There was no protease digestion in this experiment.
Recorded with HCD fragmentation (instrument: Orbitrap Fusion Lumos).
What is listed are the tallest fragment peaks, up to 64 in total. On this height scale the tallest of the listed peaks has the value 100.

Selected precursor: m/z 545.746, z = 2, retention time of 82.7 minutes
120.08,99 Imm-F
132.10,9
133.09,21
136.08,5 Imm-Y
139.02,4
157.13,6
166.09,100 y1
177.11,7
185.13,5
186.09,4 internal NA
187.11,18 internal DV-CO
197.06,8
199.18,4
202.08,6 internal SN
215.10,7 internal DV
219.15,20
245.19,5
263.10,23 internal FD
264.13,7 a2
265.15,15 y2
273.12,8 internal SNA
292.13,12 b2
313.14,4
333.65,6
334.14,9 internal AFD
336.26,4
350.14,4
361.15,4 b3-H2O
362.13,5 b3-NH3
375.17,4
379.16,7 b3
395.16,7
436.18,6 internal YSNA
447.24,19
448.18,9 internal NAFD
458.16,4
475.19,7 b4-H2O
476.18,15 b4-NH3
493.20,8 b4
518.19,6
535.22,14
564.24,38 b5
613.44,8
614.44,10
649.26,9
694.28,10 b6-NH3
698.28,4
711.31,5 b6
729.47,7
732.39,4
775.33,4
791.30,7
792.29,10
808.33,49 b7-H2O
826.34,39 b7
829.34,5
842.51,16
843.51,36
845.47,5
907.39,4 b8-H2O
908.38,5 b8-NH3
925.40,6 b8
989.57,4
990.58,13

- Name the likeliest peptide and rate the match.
  QYSNAFDVF
Confidence: 0.99
Alternative assignments: none close

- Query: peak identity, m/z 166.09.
  mz=166.09; ion=y1; description=the last residue (F), charge 1+

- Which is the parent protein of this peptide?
  Protein Tob1 (TOB1, P50616), residues 302 to 310.